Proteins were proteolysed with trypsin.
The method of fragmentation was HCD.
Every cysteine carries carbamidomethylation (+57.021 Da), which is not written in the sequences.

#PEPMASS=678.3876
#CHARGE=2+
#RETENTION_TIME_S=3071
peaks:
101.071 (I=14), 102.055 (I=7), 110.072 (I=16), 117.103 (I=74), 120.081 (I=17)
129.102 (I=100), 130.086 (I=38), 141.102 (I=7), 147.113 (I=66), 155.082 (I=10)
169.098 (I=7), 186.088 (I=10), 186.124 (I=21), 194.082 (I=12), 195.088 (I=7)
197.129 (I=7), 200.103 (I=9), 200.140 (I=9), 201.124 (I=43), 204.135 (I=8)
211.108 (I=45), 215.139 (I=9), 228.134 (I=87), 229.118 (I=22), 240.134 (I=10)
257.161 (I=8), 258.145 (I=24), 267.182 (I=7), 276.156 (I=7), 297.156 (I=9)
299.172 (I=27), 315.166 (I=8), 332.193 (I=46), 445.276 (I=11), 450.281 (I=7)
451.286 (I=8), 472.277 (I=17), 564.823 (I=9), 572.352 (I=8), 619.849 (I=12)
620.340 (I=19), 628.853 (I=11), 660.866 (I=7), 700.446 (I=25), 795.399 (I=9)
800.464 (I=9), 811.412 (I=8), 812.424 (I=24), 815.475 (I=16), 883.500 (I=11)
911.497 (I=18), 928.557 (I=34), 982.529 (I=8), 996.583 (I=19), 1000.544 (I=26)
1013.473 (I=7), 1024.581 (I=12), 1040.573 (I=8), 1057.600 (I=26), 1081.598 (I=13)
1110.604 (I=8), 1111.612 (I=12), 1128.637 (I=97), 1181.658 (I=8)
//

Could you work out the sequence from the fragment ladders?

The precursor, m/z 678.3876 with charge state 2+, has neutral mass 1354.761 Da.

Start at 19.018 (water plus a proton) and follow the y series from the C-terminus:
y1 147.113: +128.095 = K
y3 332.193: +185.080 = maybe A + N, or G + Q; order not shown
y4 445.276: +113.083 = L/I
y6 700.446: +255.170 = maybe R + V; order not shown
y7 815.475: +115.029 = D
y8 928.557: +113.082 = L/I
y9 1057.600: +129.043 = E
y10 1128.637: +71.037 = A
What is left from the last y ion to MH+: 227.13 = maybe A + R, or L/I + N, or Q + V; order not shown

We read the b series from the N-terminus, starting from a proton (1.007):
b2 228.134: +227.127 = maybe A + R, or L/I + N, or Q + V; order not shown
b3 299.172: +71.038 = A
b? 812.424: +513.252 = a gap, not read here
b? 911.497: +99.073 = V
b? 1024.581: +113.084 = L/I
b? 1081.598: +57.017 = G
Interval from the last b ion to the full peptide (MH+ less H2O): 256.16 = maybe K + Q; order not shown

The complement of y 700.446 lies 156.09 from b 812.424: R
The complement of y 147.113 lies 128.06 from b 1081.598: Q

What the steps support is (227.127 Da)AELDRVLGQK; they leave the rest open. Mass does not tell L from I, so L stands for either.

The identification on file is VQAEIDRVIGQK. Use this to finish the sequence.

VQ weighs 227.127, for the gap of 227.127.
Whole peptide: calculated 1354.757 Da, measured 1354.761.

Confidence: high
Annotated peaks: 101.07: imm Q, 102.06: imm E, 129.10: y1-H2O+, 130.09: y1-NH3+, 147.11: y1+, 186.09: internal-GQ, 200.10: internal-QA, 200.14: a2+, 201.12: internal-ID-CO, 211.11: b2-NH3+, 228.13: b2+, 229.12: internal-ID, 257.16: y2-H2O+, 258.15: y2-NH3+, 299.17: b3+, 315.17: y3-NH3+, 332.19: y3+, 445.28: y4+, 564.82: y10++, 619.85: y11-H2O++, 620.34: y11-NH3++, 628.85: y11++, 700.45: y6+, 795.40: b7-NH3+, 812.42: b7+, 815.48: y7+, 883.50: a8+, 911.50: b8+, 928.56: y8+, 996.58: a9+, 1024.58: b9+, 1040.57: y9-NH3+, 1057.60: y9+, 1081.60: b10+, 1111.61: y10-NH3+, 1128.64: y10+